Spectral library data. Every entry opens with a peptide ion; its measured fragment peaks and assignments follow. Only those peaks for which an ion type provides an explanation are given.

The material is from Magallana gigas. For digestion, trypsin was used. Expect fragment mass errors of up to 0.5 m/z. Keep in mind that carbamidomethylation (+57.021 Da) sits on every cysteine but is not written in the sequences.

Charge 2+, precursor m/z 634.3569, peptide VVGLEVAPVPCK
341.4	73	a(4)
369.3	81	b(4)
404.3	999	y(3)
405.3	140	y(3)+i
470.3	96	a(5)
498.3	220	b(5)
579.4	93	b(6)-H2O
582.3	63	y(5)-H2O
584.9	106	y(11)²⁺
597.3	381	b(6)
600.3	896	y(5)
601.4	248	y(5)+i
625.6	576	p-H2O²⁺
668.5	454	b(7)
669.4	145	b(7)+i
671.4	534	y(6)
672.4	127	y(6)+i
737.6	72	a(8)
770.5	385	y(7)
771.5	92	y(7)+i
864.5	969	b(9)
865.6	309	b(9)+i
899.5	435	y(8)
900.6	158	y(8)+i
1069.6	278	y(10)
1070.6	137	y(10)+i
1121.7	91	b(11)
Match confidence: almost certain, 99%

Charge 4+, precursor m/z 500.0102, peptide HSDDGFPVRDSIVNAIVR
175.2	22	y(1)
274.2	125	y(2)
387.3	179	y(3)
441.3	131	y(4)-NH3
447.1	261	y(12)³⁺
458.3	127	y(4)
459.3	22	y(4)+i
475.9	331	b(13)³⁺
512.1	177	b(5)
513.2	43	b(5)+i
514.1	82	b(14)³⁺
537.7	405	b(15)³⁺
572.3	393	y(5)
573.3	83	y(5)+i
575.5	97	b(16)³⁺
607.4	115	b(11)²⁺
654.8	138	b(12)-H2O²⁺
659.2	110	b(6)
660.3	43	b(6)+i
663.9	999	b(12)²⁺
670.0	405	y(12)²⁺
713.5	361	b(13)²⁺
770.5	135	b(14)²⁺
Match confidence: almost certain, 99%